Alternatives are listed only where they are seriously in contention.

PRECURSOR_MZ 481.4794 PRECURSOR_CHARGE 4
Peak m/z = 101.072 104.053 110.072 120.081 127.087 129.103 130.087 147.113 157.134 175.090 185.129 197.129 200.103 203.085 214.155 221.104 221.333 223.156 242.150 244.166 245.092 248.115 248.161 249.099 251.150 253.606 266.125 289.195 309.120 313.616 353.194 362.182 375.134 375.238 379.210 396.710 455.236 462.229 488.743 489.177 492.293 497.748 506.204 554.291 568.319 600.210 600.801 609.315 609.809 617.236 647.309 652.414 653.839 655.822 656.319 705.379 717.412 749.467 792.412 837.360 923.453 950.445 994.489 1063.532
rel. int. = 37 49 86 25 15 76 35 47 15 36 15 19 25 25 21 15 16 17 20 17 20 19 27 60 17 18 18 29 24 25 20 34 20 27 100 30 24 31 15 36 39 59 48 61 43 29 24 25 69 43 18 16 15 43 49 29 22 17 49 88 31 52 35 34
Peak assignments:
| m/z | ion |
|---|---|
| 147.113 | y1 |
| 455.236 | y4 |
| 568.319 | y5 |
| 705.379 | y6 |
| 353.194 | y6++ |
| 792.412 | y7 |
| 396.710 | y7++ |
| 923.453 | y8 |
| 462.229 | y8++ |
| 994.489 | y9 |
| 497.748 | y9++ |
| 554.291 | y10++ |
| 653.839 | y12++ |
| 203.085 | b2 |
| 375.134 | b4 |
| 489.177 | b5 |
| 617.236 | b6 |
| 129.103 | y1-H2O |
| 130.087 | y1-NH3 |
| 488.743 | y9-H2O++ |
| 609.315 | y11-H2O++ |
| 609.809 | y11-NH3++ |
| 600.210 | b6-NH3 |
| 175.090 | a2 |
| 157.134 | internal LA-CO |
| 185.129 | internal LA |
| 200.103 | internal QA |
| 214.155 | internal QL-CO |
| 223.156 | internal HL-CO |
| 242.150 | internal QL |
| 251.150 | internal HL |
| 101.072 | Imm-Q |
| 104.053 | Imm-M |
| 110.072 | Imm-H |
Proposed peptide: MADGNQAQLAMSHLNGHK
Reliability: 99%
Modifications: none
Formula: C78H127N27O26S2
Mass error: -0.1 ppm
Explained intensity: 55%
Bond coverage: 12 of 17
Protein match: Polypyrimidine tract-binding protein 1 (PTBP1, P26599)
Protein positions: 407-424
Species: Homo sapiens

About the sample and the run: Sample origin: Homo sapiens. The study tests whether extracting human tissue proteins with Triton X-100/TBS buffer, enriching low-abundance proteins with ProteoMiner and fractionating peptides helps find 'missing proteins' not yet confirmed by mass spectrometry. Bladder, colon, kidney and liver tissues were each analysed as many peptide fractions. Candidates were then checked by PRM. Sample details: material: bladder tissue; method: LC-MS/MS, Q Exactive HF. Dissociation method: HCD.